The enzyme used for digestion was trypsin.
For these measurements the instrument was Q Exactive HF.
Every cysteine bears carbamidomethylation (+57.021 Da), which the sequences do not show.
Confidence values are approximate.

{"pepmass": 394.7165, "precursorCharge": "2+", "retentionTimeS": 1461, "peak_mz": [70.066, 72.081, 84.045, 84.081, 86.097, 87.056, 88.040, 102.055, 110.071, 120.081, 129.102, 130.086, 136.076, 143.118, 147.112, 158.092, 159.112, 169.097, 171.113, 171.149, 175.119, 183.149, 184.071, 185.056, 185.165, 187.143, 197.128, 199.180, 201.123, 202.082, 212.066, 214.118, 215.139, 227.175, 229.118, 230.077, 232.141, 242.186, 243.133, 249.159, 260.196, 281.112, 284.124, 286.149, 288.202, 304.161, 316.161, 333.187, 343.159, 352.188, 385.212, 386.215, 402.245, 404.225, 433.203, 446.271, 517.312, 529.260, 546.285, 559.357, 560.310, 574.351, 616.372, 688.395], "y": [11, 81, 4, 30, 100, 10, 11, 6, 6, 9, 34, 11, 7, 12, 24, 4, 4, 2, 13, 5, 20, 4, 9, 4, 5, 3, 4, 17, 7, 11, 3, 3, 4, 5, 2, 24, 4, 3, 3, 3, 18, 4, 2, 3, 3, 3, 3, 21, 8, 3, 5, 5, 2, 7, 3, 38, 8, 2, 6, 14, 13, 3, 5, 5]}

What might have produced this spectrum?
NDIITGR
How sure: near certain

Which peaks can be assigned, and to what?
86.097 is imm(L/I); 446.271 is y4; 230.077 is b2; 333.187 is y3; 175.119 is y1; 559.357 is y5; 202.082 is a2; 88.040 is imm(D); 87.056 is a1; 343.159 is b3; 158.092 is y1-NH3; 232.141 is y2; 212.066 is b2-H2O; 316.161 is y3-NH3